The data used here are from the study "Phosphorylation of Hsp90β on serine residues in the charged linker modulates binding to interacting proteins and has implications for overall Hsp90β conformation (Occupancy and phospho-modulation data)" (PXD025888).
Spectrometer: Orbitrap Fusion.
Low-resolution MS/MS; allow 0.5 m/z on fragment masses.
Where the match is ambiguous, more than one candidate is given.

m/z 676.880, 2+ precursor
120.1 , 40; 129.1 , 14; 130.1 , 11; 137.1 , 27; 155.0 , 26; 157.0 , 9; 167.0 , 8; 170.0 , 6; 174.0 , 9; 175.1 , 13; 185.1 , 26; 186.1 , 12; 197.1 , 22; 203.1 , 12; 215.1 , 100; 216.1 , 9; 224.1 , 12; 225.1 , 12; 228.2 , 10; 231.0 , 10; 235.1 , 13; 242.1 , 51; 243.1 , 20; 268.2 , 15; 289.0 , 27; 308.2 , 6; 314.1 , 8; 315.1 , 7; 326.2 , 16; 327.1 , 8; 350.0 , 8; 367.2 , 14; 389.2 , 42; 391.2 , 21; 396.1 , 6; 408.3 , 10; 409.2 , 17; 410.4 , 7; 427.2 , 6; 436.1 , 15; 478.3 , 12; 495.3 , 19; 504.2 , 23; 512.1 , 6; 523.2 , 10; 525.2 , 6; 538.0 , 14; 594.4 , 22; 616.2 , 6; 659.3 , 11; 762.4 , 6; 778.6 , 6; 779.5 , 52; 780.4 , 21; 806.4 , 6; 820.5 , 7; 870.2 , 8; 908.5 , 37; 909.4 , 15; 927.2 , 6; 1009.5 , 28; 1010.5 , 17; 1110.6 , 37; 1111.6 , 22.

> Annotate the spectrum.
[(137.1, "y1-H2O"), (155.0, "y1"), (215.1, "a2"), (225.1, "b2-H2O"), (243.1, "b2"), (268.2, "y2"), (326.2, "b3-H2O"), (367.2, "y3"), (427.2, "b4-H2O"), (478.3, "y4-NH3"), (495.3, "y4"), (594.4, "y5"), (762.4, "y7-NH3"), (779.5, "y7"), (780.4, "y7 isotope"), (908.5, "y8"), (909.4, "y8 isotope"), (1009.5, "y9"), (1010.5, "y9 isotope"), (1110.6, "y10"), (1111.6, "y10 isotope")]

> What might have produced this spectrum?
* EITTEGQVQVLK(+8.01) [almost certain, 99%]

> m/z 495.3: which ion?
That's y4 at m/z 495.3, in other words the last 4 residues (QVLK), charge 1+.